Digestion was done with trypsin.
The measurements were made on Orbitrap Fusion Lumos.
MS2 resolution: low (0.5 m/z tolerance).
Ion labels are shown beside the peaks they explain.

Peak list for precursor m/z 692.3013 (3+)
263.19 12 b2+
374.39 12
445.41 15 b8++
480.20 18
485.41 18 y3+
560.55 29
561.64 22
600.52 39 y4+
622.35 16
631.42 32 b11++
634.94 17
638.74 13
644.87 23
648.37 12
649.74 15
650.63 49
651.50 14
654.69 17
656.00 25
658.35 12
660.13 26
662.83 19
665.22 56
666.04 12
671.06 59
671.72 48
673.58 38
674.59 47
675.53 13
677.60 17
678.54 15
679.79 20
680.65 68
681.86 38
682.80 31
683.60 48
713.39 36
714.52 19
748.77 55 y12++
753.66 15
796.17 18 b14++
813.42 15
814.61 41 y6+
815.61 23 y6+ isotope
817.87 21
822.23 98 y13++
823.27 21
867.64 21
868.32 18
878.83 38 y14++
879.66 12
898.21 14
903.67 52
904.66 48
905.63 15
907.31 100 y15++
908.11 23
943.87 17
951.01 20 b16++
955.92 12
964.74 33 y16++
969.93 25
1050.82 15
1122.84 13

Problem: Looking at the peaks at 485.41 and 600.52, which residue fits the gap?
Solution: Observed difference: 115.11. Matching residue: aspartate (D). Residue mass: 115.03.

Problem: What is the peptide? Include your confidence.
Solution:
1) M[Oxidation]DGLM[Oxidation]ATHDQETLDYFR (prob. 99%)

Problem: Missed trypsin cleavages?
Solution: None.